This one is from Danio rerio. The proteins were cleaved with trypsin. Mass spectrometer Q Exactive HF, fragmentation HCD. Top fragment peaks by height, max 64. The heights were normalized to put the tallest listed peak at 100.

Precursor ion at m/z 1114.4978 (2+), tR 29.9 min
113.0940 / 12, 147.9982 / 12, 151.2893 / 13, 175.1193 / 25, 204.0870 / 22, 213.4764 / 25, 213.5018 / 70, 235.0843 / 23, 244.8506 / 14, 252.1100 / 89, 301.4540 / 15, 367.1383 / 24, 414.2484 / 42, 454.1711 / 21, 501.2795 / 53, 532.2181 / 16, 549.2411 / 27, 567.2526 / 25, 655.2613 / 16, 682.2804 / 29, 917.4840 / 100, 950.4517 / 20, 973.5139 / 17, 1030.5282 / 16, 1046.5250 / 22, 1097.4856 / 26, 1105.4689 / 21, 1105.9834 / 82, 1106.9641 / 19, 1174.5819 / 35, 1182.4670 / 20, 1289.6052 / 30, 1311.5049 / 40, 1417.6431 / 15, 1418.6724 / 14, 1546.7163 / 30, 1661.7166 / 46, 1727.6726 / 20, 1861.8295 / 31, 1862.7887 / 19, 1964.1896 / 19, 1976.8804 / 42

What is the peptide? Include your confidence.
1) NHN(deam)SIDEQDQEPTAFSPAAR, probability 99%

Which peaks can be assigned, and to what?
175.1193,y_1
414.2484,y_4
501.2795,y_5
917.4840,y_9
1046.5250,y_10
1174.5819,y_11
1289.6052,y_12
1546.7163,y_14
1661.7166,y_15
1861.8295,y_17
1976.8804,y_18
252.1100,b_2
367.1383,b_3
454.1711,b_4
567.2526,b_5
682.2804,b_6
1182.4670,b_10
1311.5049,b_11
235.0843,b_2-NH3
549.2411,b_5-H2O
1105.9834,precursor-NH3++

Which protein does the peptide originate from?
Lysosomal alpha-glucosidase isoform X1 (gaa2, A0A8M3AXU8), residues 705 to 724.

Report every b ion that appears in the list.
b2, b3, b4, b5, b6, b10 and b11.

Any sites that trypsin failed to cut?
No.

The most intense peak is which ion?
The peak at m/z 917.4840 is the ion y_9, which here means the last 9 residues (PTAFSPAAR), charge 1+.